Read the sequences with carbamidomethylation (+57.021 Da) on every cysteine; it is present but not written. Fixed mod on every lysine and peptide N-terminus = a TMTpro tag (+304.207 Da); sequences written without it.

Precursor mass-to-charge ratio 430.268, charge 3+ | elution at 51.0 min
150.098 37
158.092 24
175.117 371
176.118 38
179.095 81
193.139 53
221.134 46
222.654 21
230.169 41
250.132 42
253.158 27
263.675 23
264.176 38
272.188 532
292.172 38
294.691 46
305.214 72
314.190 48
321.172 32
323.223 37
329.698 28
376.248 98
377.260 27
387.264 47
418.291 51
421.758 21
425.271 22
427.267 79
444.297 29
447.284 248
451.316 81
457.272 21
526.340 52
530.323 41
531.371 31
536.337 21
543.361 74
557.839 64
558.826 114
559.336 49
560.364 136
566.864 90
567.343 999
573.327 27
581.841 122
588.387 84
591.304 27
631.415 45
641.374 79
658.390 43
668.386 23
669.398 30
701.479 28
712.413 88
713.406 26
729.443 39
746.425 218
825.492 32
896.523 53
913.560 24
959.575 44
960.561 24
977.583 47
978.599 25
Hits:
1. AALADVLRR: 99%
Modified residues: only the fixed ones
Formula: C50[13C]7H102N16[15N]2O15
Matched intensity: 49%
Bonds covered: 7 of 8
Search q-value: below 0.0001
Observed mass: 1287.782 Da
Residues whose order the peaks leave open: L7-R8
Annotation: 158.092 = y1-17; 175.117 = y1; 176.118 = y1 isotope; 222.654 = y3^2; 263.675 = y4-17^2; 272.188 = y4^2; 314.190 = y2-17; 329.698 = y5^2; 376.248 = b1; 421.758 = y7^2; 427.267 = y3-17; 444.297 = y3; 447.284 = b2; 457.272 = y8^2; 526.340 = y4-17; 543.361 = y4; 557.839 = b8^2; 560.364 = b3; 631.415 = b4; 641.374 = y5-17; 658.390 = y5; 712.413 = y6-17; 729.443 = y6; 746.425 = b5; 825.492 = y7-17; 896.523 = y8-17; 913.560 = y8

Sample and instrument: The study covers Homo sapiens and Bos taurus. The sample: strain: Expi293; material: cell line tryptic peptides; treatment: Tris quench. Digestion protease: trypsin. Which instrument and fragmentation? Orbitrap Ascend and HCD.